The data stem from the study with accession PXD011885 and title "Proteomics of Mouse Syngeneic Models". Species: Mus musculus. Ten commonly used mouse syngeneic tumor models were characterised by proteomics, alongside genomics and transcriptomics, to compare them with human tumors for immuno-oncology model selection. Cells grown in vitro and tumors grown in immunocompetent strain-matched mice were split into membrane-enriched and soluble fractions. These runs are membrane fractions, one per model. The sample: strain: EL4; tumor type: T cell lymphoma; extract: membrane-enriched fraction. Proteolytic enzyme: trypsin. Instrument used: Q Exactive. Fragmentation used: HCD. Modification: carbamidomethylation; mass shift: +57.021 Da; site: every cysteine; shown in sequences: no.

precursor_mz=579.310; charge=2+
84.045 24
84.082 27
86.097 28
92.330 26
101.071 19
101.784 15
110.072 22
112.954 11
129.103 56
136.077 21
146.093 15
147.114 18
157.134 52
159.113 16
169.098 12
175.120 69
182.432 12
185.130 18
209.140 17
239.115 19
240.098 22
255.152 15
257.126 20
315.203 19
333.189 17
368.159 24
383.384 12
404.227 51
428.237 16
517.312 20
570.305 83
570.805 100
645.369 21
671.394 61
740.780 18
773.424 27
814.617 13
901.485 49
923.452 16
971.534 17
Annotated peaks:
84.045 → imm(Q-NH3)
86.097 → imm(L/I)
101.071 → a1
157.134 → int LA-CO
175.120 → y1
185.130 → int LA
239.115 → b2-H2O
240.098 → b2-NH3
257.126 → b2
333.189 → y3
368.159 → b3-NH3
404.227 → y4
517.312 → y5
570.305 → p-H2O²⁺
570.805 → p-H2O²⁺ M+1
645.369 → y6
773.424 → y7
901.485 → y8
Call: QQQQQLASAR (near certain, 99%)
PTMs: none | Molecular formula: C46H80N18O17 | Calculated mass: 1156.5949 Da | Explained intensity: 59% | Bonds covered: 7 of 9 | Protein: Chromatin target of PRMT1 protein (Chtop, Q9CY57) | Position in protein: 42-51 | Protein's organism: Mus musculus | Specificity: one end was not made by the enzyme | Order taken from the database: S8-A9